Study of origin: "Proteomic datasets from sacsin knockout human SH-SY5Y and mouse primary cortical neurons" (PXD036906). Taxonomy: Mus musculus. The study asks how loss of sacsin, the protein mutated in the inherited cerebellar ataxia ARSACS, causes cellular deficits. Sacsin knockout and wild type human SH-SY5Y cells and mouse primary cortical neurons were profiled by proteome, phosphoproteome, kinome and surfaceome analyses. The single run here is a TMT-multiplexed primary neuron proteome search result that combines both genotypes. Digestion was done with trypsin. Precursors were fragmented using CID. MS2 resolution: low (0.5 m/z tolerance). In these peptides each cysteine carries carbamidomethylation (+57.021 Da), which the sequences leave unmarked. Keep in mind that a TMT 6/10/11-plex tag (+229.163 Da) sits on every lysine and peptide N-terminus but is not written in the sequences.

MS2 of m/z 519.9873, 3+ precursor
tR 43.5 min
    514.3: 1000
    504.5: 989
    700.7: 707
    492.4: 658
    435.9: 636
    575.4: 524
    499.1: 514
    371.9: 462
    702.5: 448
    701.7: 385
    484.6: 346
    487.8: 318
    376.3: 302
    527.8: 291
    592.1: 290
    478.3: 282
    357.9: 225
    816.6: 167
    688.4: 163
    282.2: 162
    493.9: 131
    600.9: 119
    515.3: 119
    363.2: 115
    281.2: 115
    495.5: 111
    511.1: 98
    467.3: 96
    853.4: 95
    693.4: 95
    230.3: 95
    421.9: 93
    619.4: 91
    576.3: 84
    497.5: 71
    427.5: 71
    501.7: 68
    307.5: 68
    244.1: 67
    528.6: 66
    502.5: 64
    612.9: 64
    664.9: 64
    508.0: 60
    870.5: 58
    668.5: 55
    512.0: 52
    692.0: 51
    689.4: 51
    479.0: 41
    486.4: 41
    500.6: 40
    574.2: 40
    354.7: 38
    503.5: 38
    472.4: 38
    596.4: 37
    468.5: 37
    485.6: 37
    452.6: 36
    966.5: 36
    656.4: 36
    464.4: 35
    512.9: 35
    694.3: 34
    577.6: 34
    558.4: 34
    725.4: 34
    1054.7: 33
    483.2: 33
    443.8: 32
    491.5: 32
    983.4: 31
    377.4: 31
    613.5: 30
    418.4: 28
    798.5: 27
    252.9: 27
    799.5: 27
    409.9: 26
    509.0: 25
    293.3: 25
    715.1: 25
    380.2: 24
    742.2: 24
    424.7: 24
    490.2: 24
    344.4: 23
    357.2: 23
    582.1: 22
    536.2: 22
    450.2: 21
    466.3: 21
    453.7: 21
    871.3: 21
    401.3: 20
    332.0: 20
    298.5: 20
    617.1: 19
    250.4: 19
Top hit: RLNEQLAQK, probability 0.99
Molecular formula: C62[13C]8H122N18[15N]2O19; Error: -0.2 ppm; Share of listed intensity explained: 46%; Cleavages seen: 6 of 8; From protein: A kinase anchor protein 9 (Akap9, E9QQ10); Position in protein: 1575-1583
Marked peaks: b4²⁺ at 371.9, y1 at 376.3, y1+i at 377.4, b5²⁺ at 435.9, y2-H2O at 486.4, b6²⁺ at 492.4, y2 at 504.5, precursor-H2O³⁺ at 514.3, b7²⁺ at 527.8, y3-NH3 at 558.4, y3 at 575.4, y3+i at 576.3, b8²⁺ at 592.1, b3-NH3 at 596.4, b3 at 613.5, y4 at 688.4, y4+i at 689.4, y5 at 816.6, b5 at 870.5, b5+i at 871.3, b7 at 1054.7